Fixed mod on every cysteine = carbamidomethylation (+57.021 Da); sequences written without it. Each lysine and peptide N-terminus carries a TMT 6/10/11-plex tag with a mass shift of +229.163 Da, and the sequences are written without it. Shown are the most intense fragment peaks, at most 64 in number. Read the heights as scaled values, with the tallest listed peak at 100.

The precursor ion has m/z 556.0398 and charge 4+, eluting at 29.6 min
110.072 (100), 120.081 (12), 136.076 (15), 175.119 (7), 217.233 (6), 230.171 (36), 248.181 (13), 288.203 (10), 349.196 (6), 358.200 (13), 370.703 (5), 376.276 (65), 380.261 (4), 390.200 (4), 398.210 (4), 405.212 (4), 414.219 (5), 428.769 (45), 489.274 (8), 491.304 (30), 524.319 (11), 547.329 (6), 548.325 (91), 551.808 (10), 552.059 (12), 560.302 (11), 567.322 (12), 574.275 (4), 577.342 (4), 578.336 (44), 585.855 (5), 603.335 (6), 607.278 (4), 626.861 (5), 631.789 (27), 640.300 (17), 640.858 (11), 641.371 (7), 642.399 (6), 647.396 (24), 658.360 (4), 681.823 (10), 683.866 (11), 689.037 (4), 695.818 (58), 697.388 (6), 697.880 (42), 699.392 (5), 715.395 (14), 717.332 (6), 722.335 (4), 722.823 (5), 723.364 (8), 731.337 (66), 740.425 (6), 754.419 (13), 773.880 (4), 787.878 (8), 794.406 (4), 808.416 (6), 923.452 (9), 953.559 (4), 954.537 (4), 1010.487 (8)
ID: CVAYAESHDQALVGDK
P(correct): 0.99
Chemical formula: C90[13C]8H155N23[15N]2O31S; Precursor mass error: +2.3 ppm; Matched intensity: 57%; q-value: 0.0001; Protein match: 1,4-alpha-glucan branching enzyme (Gbe1, A0A0G2JTB2); Location: 473-488; Taxon: Rattus norvegicus; Precursor neutral mass: 2220.130 Da; Residues the ladder does not order: Y4-A5
Explained peaks:
110.072 100 imm H
120.081 12 n/a
136.076 15 imm Y
175.119 7 n/a
217.233 6 n/a
230.171 36 intact tag
248.181 13 n/a
288.203 10 n/a
349.196 6 n/a
358.200 13 n/a
370.703 5 n/a
376.276 65 y1
380.261 4 n/a
390.200 4 b1
398.210 4 n/a
405.212 4 internal VAYA
414.219 5 n/a
428.769 45 n/a
489.274 8 b2
491.304 30 y2
524.319 11 n/a
547.329 6 n/a
548.325 91 y3
551.808 10 n/a
552.059 12 n/a
560.302 11 b3
567.322 12 n/a
574.275 4 b8++
577.342 4 n/a
578.336 44 n/a
585.855 5 n/a
603.335 6 n/a
607.278 4 n/a
626.861 5 n/a
631.789 27 b9++
640.300 17 n/a
640.858 11 n/a
641.371 7 n/a
642.399 6 n/a
647.396 24 y4
658.360 4 n/a
681.823 10 n/a
683.866 11 n/a
689.037 4 n/a
695.818 58 b10++
697.388 6 n/a
697.880 42 n/a
699.392 5 n/a
715.395 14 n/a
717.332 6 n/a
722.335 4 b11-H2O++
722.823 5 b11-NH3++
723.364 8 n/a
731.337 66 b11++
740.425 6 n/a
754.419 13 n/a
773.880 4 n/a
787.878 8 b12++
794.406 4 b5
808.416 6 n/a
923.452 9 b6
953.559 4 n/a
954.537 4 n/a
1010.487 8 b7

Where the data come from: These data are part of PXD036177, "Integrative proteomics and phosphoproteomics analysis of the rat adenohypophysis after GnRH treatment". The sample was taken from Rattus norvegicus. The protease here was trypsin. Note that the data were acquired on Q Exactive HF with HCD fragmentation.